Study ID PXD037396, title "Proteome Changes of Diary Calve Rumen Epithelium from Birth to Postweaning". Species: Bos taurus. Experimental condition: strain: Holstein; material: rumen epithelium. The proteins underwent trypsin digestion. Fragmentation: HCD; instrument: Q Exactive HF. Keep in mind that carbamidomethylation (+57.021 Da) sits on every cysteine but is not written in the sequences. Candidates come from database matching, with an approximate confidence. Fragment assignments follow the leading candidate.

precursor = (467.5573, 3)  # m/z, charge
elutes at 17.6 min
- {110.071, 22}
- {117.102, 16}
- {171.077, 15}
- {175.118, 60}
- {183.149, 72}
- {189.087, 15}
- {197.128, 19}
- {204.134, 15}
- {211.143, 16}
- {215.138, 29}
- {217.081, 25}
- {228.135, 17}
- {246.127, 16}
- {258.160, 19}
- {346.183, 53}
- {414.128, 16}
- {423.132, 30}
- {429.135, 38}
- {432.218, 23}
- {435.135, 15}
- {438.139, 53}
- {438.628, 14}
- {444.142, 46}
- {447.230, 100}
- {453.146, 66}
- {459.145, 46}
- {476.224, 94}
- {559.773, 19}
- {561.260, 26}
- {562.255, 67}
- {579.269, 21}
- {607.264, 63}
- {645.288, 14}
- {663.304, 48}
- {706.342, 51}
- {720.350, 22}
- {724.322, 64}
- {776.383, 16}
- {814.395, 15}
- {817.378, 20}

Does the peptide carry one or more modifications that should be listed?
No, there is none to report.

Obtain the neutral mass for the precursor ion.
Take the m/z, subtract 1.00728, multiply what remains by 3, and you get 1399.650 Da.

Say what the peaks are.
110.071 Imm-H
175.118 y1
189.087 int(TD-CO)
215.138 a2
217.081 int(TD)
228.135 int(LN)
346.183 y3
447.230 y4
476.224 b4-H2O
562.255 y5
607.264 b5-H2O
645.288 y6-H2O
663.304 y6
720.350 b6-H2O
776.383 y7

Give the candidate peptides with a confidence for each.
ELNHMLTDTGNR
Probability correct: 99%
Runners-up: -